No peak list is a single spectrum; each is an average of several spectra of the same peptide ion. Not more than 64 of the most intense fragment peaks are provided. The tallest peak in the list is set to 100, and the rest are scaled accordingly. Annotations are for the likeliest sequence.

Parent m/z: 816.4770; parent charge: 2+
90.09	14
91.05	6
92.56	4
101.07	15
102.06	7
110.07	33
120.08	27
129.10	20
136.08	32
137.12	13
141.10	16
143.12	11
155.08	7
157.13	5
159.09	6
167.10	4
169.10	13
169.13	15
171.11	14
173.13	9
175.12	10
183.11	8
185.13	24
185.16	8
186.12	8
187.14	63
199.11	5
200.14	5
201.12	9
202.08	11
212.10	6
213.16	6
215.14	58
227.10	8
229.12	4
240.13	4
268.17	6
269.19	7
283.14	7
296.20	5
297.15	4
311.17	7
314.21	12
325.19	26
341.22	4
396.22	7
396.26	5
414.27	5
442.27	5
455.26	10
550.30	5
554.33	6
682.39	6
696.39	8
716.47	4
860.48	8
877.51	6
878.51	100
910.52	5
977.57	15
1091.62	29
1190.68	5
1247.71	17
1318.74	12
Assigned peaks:
  878.51 y9
  187.14 a2
  215.14 b2
  1091.62 y11
  325.19 internal-PVQ
  185.13 y1
  1247.71 y13
  101.07 imm Q
  977.57 y10
  171.11 internal-VA
  314.21 b3
  1318.74 y14
  143.12 internal-VA-CO
  455.26 y5
  185.16 internal-LV-CO
  311.17 internal-NVP
  213.16 internal-LV
  554.33 y6
  682.39 y7
  414.27 a5
  296.20 b3-H2O
  442.27 b5
  1190.68 y12
  341.22 y3
Possible peptides:
#1 TLVAGVNVPVQVGGGVR[+10.0083] (confidence 0.99)
Theoretical neutral mass: 1630.9394 Da
Backbone bonds with an ion: 12 of 16
Species: Escherichia coli
Stretches of unproven order: T1-L2, P9-V10, G15-V16

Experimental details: Derived from Escherichia coli. The data were collected using HCD fragmentation.